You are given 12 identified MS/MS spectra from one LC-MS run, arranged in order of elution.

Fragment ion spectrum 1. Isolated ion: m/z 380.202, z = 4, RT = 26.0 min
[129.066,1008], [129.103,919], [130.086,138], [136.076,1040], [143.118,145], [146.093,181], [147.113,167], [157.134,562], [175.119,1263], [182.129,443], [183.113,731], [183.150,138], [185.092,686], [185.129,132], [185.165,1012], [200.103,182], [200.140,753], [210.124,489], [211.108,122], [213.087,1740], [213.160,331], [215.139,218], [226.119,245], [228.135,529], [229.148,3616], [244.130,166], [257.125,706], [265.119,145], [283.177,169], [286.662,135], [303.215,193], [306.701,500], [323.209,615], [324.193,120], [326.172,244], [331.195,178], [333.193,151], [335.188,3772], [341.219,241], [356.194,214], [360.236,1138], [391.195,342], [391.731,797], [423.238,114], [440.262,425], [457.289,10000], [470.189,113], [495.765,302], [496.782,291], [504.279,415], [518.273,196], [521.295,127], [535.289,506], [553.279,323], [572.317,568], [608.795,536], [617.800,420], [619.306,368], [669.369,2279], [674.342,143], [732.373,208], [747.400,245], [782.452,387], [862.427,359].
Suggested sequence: VALEDKDKDLTDR (90%)
Formula: C63H108N18O25
Bond coverage: 10 of 12
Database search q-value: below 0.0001
Peak labels:
- 175.119: y1
- 391.195: y3
- 504.279: y4
- 619.306: y5
- 747.400: y6
- 862.427: y7
- 495.765: y8^2
- 553.279: y9^2
- 617.800: y10^2
- 674.342: y11^2
- 244.130: y4-NH3^2
- 608.795: y10-H2O^2
- 143.118: a2
Looks chimeric with: GAQVLPDPGKR [z=3] - b2 129.066, b3 257.125, y2 303.215, b4 356.194, y3 360.236, y4 457.289, y5 572.317, y6 669.369, y7 782.452

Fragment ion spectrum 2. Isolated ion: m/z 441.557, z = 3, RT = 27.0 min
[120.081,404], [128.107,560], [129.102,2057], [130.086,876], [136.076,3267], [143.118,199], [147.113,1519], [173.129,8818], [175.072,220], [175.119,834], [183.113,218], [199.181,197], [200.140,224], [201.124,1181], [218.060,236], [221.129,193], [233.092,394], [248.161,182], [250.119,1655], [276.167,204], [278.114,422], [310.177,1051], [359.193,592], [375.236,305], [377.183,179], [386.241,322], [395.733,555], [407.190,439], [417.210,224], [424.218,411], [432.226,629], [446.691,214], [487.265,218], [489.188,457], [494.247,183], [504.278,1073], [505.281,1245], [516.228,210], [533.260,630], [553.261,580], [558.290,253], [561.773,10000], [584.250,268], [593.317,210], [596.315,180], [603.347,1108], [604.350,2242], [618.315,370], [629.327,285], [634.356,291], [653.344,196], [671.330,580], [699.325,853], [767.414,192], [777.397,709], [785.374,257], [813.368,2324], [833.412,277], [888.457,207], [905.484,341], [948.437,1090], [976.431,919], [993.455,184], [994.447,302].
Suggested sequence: SIGC(+57.02)DRPINYK (99%)
Formula: C56H91N17O18S
Bond coverage: 9 of 10
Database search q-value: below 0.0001
Peak labels:
- 147.113: y1
- 310.177: y2
- 424.218: y3
- 634.356: y5
- 395.733: y6^2
- 905.484: y7
- 533.260: y8^2
- 561.773: y9^2
- 618.315: y10^2
- 201.124: b2
- 129.102: y1-H2O
- 130.086: y1-NH3
- 407.190: y3-NH3
- 888.457: y7-NH3
- 553.261: y9-NH3^2
- 183.113: b2-H2O
- 173.129: a2
- 218.060: int GC(+57.02)
- 489.188: int GC(+57.02)DR
- 136.076: Y immonium
Looks chimeric with: NYVEVTR [z=2] - y1 175.119, y2 276.167, b2 278.114, y3 375.236, b3 377.183, y4 504.278, y5 603.347

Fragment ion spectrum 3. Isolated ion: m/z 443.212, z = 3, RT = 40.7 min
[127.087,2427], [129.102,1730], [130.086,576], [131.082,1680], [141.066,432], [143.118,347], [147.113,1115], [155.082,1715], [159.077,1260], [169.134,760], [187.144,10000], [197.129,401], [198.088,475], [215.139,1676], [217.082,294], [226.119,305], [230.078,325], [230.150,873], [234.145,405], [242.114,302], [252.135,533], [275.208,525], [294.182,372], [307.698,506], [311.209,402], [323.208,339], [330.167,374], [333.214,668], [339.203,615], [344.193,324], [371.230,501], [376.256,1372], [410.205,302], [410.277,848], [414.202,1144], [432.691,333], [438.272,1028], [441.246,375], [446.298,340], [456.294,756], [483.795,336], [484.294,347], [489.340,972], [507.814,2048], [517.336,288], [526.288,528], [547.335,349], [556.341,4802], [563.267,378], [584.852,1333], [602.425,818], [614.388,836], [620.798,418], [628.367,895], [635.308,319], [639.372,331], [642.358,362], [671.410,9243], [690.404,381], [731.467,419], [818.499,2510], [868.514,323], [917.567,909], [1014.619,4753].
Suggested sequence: SPEEHLEEVMK (90%)
Formula: C56H90N14O21S
Bond coverage: 3 of 10
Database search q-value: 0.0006
Peak labels:
- 147.113: y1
- 635.308: y5
- 620.798: y10^2
- 414.202: y10^3
- 129.102: y1-H2O
- 130.086: y1-NH3
- 563.267: y9-H2O^2
Looks chimeric with: TIGPALVSK [z=2] - b2 215.139, y2 234.145, y3 333.214, y4 446.298, y5 517.336, y6 614.388, y7 671.410

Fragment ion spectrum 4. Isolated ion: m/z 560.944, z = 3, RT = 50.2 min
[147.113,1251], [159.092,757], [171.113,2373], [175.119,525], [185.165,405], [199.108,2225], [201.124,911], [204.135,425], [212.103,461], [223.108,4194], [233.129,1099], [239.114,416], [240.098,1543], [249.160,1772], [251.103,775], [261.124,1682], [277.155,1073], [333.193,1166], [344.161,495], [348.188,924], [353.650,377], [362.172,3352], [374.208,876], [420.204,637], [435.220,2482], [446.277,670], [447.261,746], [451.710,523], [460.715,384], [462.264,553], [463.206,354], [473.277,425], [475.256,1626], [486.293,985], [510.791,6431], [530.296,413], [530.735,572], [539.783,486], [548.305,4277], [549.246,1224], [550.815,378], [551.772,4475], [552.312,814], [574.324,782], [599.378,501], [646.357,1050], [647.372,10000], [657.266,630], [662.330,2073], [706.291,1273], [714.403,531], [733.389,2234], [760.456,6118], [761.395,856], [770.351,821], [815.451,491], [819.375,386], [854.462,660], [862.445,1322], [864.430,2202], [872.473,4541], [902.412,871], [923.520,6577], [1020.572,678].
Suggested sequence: HGGPNQDLTVLEMNR (90%)
Formula: C69H113N23O24S
Bond coverage: 8 of 14
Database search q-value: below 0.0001
Peak labels:
- 175.119: y1
- 420.204: y3
- 549.246: y4
- 662.330: y5
- 761.395: y6
- 862.445: y7
- 463.206: b5
- 706.291: b7
- 353.650: b7^2
- 819.375: b8
- 460.715: b9^2
- 902.412: b9-H2O
- 451.710: b9-H2O^2
Looks chimeric with: TPYIVLSGSGK [z=2] - y1 147.113, b2 199.108, y2 204.135, y4 348.188, b3 362.172, y5 435.220, b4 475.256, y6 548.305, b5 574.324, y7 647.372, y8 760.456, y9 923.520, y10 1020.572

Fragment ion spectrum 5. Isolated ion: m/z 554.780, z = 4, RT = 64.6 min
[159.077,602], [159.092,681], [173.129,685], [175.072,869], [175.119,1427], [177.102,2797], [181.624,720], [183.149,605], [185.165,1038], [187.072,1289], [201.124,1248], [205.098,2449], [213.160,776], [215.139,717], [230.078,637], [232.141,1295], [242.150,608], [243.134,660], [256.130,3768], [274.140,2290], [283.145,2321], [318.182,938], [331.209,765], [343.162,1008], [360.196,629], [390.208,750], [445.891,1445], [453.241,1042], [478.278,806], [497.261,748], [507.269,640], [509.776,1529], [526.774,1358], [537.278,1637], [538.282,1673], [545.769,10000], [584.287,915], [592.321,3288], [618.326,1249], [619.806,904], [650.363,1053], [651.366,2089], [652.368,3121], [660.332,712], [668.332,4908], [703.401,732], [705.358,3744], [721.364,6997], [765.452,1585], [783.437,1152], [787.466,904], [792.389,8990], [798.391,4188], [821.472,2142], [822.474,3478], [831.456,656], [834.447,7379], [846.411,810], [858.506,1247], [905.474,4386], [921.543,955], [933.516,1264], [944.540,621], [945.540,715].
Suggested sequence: FELLNYTPADYGGLHHAAAR (90%)
Formula: C101H146N28O29
Bond coverage: 7 of 19
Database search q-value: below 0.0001
Peak labels:
- 175.119: y1
- 526.774: y10^2
- 584.287: y11^2
- 619.806: y12^2
- 668.332: y13^2
- 445.891: y13^3
- 390.208: b3
- 846.411: b15^2
Looks chimeric with: SSVLENFVGR [z=2] - b2 175.072, y2 232.141, b3 274.140, y3 331.209, y4 478.278, y5 592.321, y6 721.364, y7 834.447, y8 933.516

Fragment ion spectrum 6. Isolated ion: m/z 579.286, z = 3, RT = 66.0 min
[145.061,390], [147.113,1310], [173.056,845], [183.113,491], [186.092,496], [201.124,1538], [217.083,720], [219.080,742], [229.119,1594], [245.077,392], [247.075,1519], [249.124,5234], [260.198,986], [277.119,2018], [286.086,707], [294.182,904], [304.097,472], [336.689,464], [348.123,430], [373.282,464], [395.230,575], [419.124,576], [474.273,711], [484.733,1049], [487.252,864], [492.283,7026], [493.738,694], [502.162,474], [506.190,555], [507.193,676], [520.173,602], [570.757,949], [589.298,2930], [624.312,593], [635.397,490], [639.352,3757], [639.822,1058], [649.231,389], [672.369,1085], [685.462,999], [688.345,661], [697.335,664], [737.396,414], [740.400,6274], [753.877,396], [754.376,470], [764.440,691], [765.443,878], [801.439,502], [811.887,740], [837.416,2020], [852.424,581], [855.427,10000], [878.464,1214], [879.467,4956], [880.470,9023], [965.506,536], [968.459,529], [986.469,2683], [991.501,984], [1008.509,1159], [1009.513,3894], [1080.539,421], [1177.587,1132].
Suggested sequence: LSNDDLNYLQTHFR (90%)
Formula: C76H114N22O25
Bond coverage: 4 of 13
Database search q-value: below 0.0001
Peak labels:
- 688.345: y5
- 801.439: y6
- 811.887: y13^2
- 201.124: b2
- 183.113: b2-H2O
Looks chimeric with: GDMDTFPTFK [z=2] - y1 147.113, b2 173.056, y2 294.182, b3 304.097, y3 395.230, b4 419.124, y4 492.283, b5 520.173, y5 639.352, y6 740.400, y7 855.427, y8 986.469

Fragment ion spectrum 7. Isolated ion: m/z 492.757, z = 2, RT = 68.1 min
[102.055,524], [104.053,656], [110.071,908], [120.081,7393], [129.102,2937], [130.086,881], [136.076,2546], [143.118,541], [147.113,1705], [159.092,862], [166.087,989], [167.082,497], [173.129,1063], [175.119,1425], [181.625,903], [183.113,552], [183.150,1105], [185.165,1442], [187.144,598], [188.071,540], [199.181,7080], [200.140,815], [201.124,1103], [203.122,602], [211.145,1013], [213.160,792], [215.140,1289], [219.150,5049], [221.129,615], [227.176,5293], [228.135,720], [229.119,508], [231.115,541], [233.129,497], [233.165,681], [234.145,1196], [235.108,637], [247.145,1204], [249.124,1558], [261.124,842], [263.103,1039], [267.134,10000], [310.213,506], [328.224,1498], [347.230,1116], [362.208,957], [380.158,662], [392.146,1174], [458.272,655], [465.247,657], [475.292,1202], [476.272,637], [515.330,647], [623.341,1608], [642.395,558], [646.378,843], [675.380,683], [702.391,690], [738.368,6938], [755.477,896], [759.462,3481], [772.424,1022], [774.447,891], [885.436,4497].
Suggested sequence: VFDFELSK (99%)
Formula: C47H69N9O14
Bond coverage: 7 of 7
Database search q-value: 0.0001
Peak labels:
- 147.113: y1
- 234.145: y2
- 347.230: y3
- 476.272: y4
- 623.341: y5
- 738.368: y6
- 885.436: y7
- 247.145: b2
- 129.102: y1-H2O
- 130.086: y1-NH3
- 219.150: a2
- 392.146: int DFE
- 102.055: E immonium
- 120.081: F immonium

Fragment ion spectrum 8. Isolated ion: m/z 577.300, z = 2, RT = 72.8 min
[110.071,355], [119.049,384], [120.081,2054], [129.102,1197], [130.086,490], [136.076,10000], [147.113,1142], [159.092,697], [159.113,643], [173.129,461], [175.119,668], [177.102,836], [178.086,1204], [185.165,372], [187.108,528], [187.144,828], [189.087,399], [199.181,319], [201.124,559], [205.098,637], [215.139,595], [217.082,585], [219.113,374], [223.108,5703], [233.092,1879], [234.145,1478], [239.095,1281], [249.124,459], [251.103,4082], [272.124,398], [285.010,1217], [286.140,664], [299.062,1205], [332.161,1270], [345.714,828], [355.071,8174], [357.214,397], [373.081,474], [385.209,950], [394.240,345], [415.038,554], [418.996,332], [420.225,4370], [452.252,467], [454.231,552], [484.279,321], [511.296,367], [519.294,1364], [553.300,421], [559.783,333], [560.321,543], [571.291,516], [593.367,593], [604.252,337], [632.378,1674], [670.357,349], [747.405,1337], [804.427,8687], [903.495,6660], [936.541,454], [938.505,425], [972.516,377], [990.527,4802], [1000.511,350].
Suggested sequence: YSVGDLVWSK (99%)
Formula: C54H80N12O16
Bond coverage: 9 of 9
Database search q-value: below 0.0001
Peak labels:
- 147.113: y1
- 234.145: y2
- 420.225: y3
- 519.294: y4
- 632.378: y5
- 747.405: y6
- 804.427: y7
- 903.495: y8
- 452.252: y8^2
- 990.527: y9
- 251.103: b2
- 129.102: y1-H2O
- 130.086: y1-NH3
- 972.516: y9-H2O
- 233.092: b2-H2O
- 332.161: b3-H2O
- 223.108: a2
- 159.113: int SV-CO
- 187.108: int SV
- 272.124: int VGD
- 286.140: int GDL
- 385.209: int VGDL
- 136.076: Y immonium
- 159.092: W immonium

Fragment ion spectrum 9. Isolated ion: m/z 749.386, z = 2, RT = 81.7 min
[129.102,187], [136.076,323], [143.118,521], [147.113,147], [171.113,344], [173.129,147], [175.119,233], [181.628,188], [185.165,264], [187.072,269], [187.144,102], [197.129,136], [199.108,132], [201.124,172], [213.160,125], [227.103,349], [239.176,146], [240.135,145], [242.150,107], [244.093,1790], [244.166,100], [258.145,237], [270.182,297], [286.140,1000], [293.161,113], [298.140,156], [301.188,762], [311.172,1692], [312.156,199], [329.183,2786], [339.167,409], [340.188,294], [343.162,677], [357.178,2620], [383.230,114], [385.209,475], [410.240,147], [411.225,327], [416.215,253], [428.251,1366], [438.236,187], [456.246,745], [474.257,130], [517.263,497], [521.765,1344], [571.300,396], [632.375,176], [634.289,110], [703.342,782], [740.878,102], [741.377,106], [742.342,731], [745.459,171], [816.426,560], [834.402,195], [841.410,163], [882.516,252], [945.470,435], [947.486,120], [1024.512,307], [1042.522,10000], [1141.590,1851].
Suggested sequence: ADGIVPEIWTDGPK (99%)
Formula: C68H104N16O22
Bond coverage: 12 of 13
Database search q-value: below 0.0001
Peak labels:
- 147.113: y1
- 244.166: y2
- 301.188: y3
- 416.215: y4
- 517.263: y5
- 703.342: y6
- 816.426: y7
- 945.470: y8
- 1042.522: y9
- 521.765: y9^2
- 1141.590: y10
- 571.300: y10^2
- 187.072: b2
- 244.093: b3
- 357.178: b4
- 456.246: b5
- 129.102: y1-H2O
- 1024.512: y9-H2O
- 339.167: b4-H2O
- 438.236: b5-H2O
- 329.183: a4
- 428.251: a5
- 740.878: prec-NH3^2
- 143.118: int GI-CO
- 171.113: int GI
- 185.165: int IV-CO
- 197.129: int VP
- 199.108: int PE-CO
- 213.160: int IV
- 227.103: int PE
- 270.182: int GIV
- 286.140: int DGI
- 340.188: int PEI
- 385.209: int DGIV
- 742.342: int PEIWTD
- 741.377: prec-NH3^2 iso1

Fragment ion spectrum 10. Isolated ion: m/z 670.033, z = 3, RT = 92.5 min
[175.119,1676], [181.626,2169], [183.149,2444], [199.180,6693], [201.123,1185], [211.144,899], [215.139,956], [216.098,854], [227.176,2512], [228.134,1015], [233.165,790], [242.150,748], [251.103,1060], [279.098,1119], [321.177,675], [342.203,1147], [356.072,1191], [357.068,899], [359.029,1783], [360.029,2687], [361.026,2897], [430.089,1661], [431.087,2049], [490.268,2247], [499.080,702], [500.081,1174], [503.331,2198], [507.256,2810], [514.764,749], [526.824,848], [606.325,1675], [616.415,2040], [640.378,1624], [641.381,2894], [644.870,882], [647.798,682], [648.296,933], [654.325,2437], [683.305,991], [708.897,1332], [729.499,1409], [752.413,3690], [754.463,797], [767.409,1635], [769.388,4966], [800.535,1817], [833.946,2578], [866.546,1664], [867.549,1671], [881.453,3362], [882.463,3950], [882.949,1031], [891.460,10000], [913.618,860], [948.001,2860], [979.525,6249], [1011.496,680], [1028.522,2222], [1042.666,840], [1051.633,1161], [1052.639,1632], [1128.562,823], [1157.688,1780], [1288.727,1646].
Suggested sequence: IIDYSQMDELALLSLRK (99%)
Formula: C89H150N22O28S
Bond coverage: 13 of 16
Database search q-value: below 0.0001
Peak labels:
- 503.331: y4
- 616.415: y5
- 729.499: y6
- 800.535: y7
- 913.618: y8
- 1042.666: y9
- 1157.688: y10
- 1288.727: y11
- 644.870: y11^2
- 708.897: y12^2
- 752.413: y13^2
- 833.946: y14^2
- 891.460: y15^2
- 948.001: y16^2
- 227.176: b2
- 342.203: b3
- 882.949: y15-NH3^2
- 199.180: a2

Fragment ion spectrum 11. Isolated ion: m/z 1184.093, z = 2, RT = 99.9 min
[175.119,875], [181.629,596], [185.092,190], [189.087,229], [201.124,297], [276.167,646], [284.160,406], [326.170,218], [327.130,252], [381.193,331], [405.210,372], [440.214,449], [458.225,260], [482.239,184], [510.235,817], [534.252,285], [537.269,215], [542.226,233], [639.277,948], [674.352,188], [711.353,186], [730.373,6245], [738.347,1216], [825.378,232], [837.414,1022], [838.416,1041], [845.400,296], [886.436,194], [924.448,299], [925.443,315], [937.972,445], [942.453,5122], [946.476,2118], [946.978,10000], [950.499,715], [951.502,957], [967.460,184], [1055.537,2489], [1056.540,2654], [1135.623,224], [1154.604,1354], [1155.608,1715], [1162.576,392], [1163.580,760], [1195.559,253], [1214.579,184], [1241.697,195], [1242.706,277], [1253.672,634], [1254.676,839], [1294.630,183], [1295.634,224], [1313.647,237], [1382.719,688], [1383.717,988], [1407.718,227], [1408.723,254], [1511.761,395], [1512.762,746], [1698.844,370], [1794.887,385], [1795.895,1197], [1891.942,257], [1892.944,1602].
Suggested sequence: TSLSSPPWEEVVLPDPVEETR (99%)
Formula: C105H163N25O37
Bond coverage: 15 of 20
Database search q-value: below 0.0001
Peak labels:
- 175.119: y1
- 276.167: y2
- 405.210: y3
- 534.252: y4
- 730.373: y6
- 845.400: y7
- 942.453: y8
- 1055.537: y9
- 1154.604: y10
- 1253.672: y11
- 1382.719: y12
- 1511.761: y13
- 1794.887: y15
- 1891.942: y16
- 946.476: y16^2
- 189.087: b2
- 924.448: y8-H2O
- 284.160: b3-H2O
- 458.225: b5-H2O
- 838.416: b8-H2O
- 967.460: b9-H2O
- 1195.559: b11-H2O
- 1294.630: b12-H2O
- 1407.718: b13-H2O
- 185.092: int SP
- 201.124: int SL
- 326.170: int LPD
- 381.193: int PPW
- 510.235: int PPWE
- 542.226: int PWEE
- 639.277: int PPWEE
- 738.347: int PPWEEV
- 1056.540: y9 iso1
- 1155.608: y10 iso1
- 1254.676: y11 iso1
- 1295.634: b12-H2O iso1
- 1383.717: y12 iso1
- 1408.723: b13-H2O iso1

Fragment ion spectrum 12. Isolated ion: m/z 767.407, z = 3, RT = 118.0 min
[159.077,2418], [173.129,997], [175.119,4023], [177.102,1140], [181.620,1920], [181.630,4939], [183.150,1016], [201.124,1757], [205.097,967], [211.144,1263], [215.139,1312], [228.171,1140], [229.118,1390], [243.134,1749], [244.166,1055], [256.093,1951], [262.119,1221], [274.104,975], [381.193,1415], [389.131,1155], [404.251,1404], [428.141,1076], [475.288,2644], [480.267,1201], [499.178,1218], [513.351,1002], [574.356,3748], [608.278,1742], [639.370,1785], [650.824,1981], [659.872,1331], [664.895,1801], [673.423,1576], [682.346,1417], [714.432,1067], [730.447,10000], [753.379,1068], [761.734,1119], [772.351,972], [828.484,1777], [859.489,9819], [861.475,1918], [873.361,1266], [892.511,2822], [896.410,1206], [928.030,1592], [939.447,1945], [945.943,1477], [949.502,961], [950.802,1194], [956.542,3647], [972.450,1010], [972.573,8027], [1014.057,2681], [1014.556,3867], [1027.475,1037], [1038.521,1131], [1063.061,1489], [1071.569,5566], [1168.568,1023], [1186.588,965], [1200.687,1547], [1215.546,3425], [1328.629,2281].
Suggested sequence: GTDDGAQEVVKDILEGVVASAVK (99%)
Formula: C98H166N26O37
Bond coverage: 17 of 22
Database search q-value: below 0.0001
Peak labels:
- 404.251: y4
- 475.288: y5
- 574.356: y6
- 673.423: y7
- 730.447: y8
- 859.489: y9
- 972.573: y10
- 1200.687: y12
- 664.895: y13^2
- 714.432: y14^2
- 828.484: y16^2
- 892.511: y17^2
- 928.030: y18^2
- 956.542: y19^2
- 1014.057: y20^2
- 1071.569: y21^2
- 159.077: b2
- 274.104: b3
- 389.131: b4
- 873.361: b9
- 1215.546: b12
- 608.278: b12^2
- 1328.629: b13
- 228.171: y2-H2O
- 1063.061: y21-NH3^2
- 256.093: b3-H2O
- 428.141: b5-H2O
- 499.178: b6-H2O
- 761.734: prec-NH3^3
- 201.124: int EV-CO
- 215.139: int LE-CO
- 229.118: int EV
- 243.134: int LE
- 1014.556: y20^2 iso1

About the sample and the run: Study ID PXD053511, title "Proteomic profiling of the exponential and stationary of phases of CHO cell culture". Origin (species): Cricetulus griseus. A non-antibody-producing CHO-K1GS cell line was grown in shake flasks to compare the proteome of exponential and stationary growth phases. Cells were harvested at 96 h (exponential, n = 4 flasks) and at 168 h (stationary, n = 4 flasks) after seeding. Conditions of this sample: strain: CHO-K1GS (non-antibody producing); material: cell pellet; medium: CD FortiCHO with 4 mM L-glutamine; treatment: cycloheximide before harvest; dose: 100 µg/ml for 5 min; time: 96 h (exponential phase). Digestion enzyme: trypsin. MS instrument: Orbitrap Eclipse | fragmentation: HCD.